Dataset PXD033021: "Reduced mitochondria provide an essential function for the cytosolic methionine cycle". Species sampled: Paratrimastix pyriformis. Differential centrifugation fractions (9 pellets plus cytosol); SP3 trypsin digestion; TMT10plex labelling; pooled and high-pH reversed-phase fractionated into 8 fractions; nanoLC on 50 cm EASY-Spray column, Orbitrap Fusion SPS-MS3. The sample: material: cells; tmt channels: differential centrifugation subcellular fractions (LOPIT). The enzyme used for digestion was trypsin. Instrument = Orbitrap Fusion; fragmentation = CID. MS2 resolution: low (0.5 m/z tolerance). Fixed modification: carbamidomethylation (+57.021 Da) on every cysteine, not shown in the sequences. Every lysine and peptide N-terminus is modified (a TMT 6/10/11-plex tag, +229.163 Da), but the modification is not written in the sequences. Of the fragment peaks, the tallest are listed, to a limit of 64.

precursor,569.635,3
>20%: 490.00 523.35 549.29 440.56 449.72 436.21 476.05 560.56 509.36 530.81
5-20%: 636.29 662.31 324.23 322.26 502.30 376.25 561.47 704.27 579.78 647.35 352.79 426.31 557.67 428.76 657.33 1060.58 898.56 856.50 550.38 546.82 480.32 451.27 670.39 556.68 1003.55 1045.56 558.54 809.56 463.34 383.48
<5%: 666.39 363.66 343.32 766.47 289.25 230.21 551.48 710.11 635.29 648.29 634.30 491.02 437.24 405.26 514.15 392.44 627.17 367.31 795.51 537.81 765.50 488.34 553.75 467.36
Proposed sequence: HIMDGDFILFNR
Posterior probability: 99%
Not ruled out: none found
Modifications: only the fixed ones
Formula: C75[13C]4H120N19[15N]O20S
Calculated monoisotopic mass: 1705.8813 Da
Explained intensity: 39%
Backbone bonds with an ion: 7 of 11
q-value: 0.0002
Protein: DNA-directed RNA polymerase subunit (PAPYR_1390, A0ABQ8USU9)
Location: 447-458
Precursor neutral mass: 1705.883 Da
Peaks accounted for:
ion	m/z
y2	289.25
y3	436.21
y4	549.29
y5	662.31
y6	809.56
y6(2+)	405.26
b1	367.31
b2	480.32
b6	898.56
b6(2+)	449.72
b7	1045.56
b7(2+)	523.35
b8(2+)	579.78
b9(2+)	636.29
b6-H2O(2+)	440.56
y3 M+1	437.24
y4 M+1	550.38